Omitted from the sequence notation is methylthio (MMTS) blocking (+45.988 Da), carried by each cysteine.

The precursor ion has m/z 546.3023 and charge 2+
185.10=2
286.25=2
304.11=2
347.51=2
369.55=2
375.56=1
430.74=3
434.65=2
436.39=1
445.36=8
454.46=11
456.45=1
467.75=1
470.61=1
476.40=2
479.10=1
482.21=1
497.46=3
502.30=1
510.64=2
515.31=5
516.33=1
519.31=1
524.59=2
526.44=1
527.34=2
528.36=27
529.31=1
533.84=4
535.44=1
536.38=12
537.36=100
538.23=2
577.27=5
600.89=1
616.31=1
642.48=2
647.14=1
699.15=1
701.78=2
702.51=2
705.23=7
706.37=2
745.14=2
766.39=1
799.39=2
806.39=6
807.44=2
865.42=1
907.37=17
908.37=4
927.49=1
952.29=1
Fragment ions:
476.40  y4+
577.27  y5+
705.23  y6+
806.39  y7+
907.37  y8+
454.46  y8++
185.10  b2+
286.25  b3+
515.31  b5+
445.36  y8-H2O++
537.36  precursor-H2O++
516.33  b5+ isotope
706.37  y6+ isotope
807.44  y7+ isotope
908.37  y8+ isotope
Interpretation: ALTTQTESLK (99%)
Mods: none
Elemental formula: C46H82N12O18
Explained intensity: 64%
Bond coverage: 5 of 9
Neutral mass: 1090.590 Da

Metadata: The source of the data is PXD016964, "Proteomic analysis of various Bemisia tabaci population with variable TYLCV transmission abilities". The sample was obtained from Bemisia tabaci. The proteins underwent trypsin digestion. The instrument was LTQ Orbitrap Velos. Fragments were measured at unit resolution, so match them within 0.5 m/z.